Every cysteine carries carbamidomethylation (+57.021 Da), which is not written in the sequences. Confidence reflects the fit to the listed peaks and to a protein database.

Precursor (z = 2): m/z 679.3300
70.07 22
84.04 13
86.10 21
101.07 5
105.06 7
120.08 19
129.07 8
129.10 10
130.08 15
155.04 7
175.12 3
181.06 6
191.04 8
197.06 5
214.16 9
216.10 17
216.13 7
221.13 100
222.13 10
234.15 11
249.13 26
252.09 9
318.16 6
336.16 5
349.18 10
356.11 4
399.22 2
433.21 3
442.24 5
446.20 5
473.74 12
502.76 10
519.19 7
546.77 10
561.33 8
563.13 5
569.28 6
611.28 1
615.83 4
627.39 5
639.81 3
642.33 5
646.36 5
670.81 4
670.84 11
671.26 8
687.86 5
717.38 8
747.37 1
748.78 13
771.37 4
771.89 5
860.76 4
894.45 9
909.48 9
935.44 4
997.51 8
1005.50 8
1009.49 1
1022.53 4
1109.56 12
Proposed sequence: TFSQFGEVIDSK (0.99)
Monoisotopic mass: 1356.6561 Da
Backbone bonds with an ion: 7 of 11
Measured neutral mass: 1356.645 Da
Stretches of unproven order: T1-F2, G6-E7, V8-I9, S11-K12
Peak labels:
- immonium L/I, 86.10
- immonium Q, 101.07
- immonium F, 120.08
- y1-NH3, 130.08
- y2-H2O, 216.13
- a2, 221.13
- y2, 234.15
- b2, 249.13
- b3, 336.16
- y3, 349.18
- int(FGEV), 433.21
- b4-H2O, 446.20
- y9-H2O 2+, 502.76
- y10-NH3 2+, 546.77
- y5, 561.33
- b5, 611.28
- parent-NH3 2+, 670.81
- y8, 894.45
- y9-NH3, 1005.50
- b9, 1009.49
- y9, 1022.53
- y10, 1109.56

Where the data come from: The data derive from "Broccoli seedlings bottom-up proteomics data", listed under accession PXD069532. The sample material stems from Brassica oleracea var. italica. Experimental condition: material: seedlings. Protease used: trypsin. Fragment spectra were generated by HCD and measured on 6550 iFunnel Q-TOF LC/MS.